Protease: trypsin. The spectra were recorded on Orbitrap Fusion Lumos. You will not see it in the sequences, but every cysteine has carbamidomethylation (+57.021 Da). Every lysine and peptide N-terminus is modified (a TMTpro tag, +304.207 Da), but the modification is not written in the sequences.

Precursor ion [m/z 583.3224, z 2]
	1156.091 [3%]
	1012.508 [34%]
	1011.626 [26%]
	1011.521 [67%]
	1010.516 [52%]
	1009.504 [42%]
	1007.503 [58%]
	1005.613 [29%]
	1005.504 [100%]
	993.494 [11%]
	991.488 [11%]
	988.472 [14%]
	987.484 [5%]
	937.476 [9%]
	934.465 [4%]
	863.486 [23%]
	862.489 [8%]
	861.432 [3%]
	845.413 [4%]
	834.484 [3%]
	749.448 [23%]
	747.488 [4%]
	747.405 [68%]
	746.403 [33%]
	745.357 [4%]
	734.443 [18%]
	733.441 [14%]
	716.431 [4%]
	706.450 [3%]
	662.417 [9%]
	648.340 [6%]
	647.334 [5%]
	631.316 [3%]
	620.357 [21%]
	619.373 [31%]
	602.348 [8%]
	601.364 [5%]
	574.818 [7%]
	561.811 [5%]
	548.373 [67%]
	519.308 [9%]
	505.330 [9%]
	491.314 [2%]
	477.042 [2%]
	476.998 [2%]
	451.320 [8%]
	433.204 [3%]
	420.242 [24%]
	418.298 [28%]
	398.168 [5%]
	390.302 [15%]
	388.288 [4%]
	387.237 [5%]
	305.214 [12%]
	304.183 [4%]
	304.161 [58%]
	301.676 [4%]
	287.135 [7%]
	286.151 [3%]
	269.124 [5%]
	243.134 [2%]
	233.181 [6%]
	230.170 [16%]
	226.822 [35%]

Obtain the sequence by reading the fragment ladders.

Neutral precursor mass: 1164.630 Da, from m/z 583.3224 at charge 2+.

y ladder from the C-terminus, baseline water + proton = 19.018:
y2 304.161: +285.143 = a gap that may be E + R, or V + W (this step gives no order)
y3 433.204: +129.043 = E
y5 647.334: +214.130 = a gap that may be L/I + T (this step gives no order)
y6 746.403: +99.069 = V
Taking the last y ion from MH+ leaves 419.23 = D with the terminal +304.21

b ions: N-terminus first, starting mass one proton (1.007):
b1 420.242: +419.235 = D with the terminal +304.21
b2 519.308: +99.066 = V
b3 620.357: +101.049 = T
b4 733.441: +113.084 = L/I
b5 862.489: +129.048 = E
Spacing between the final b ion and MH+ minus water: 285.14 = a gap that may be E + R, or V + W (this step gives no order)

These steps get as far as DVTLE{285.143}, leaving the gaps open. Mass does not tell L from I, so L stands for either.

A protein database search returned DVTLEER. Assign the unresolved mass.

285.143 = ER (calculated 285.144)
The peptide's calculated mass is 1164.631 Da.

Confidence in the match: almost certain
Annotation: 286.15 [y2-H2O]; 287.14 [y2-NH3]; 304.16 [y2]; 305.21 [intact tag]; 420.24 [b1]; 433.20 [y3]; 491.31 [a2]; 519.31 [b2]; 602.35 [b3-H2O]; 620.36 [b3]; 647.33 [y5]; 733.44 [b4]; 746.40 [y6]; 834.48 [a5]; 862.49 [b5]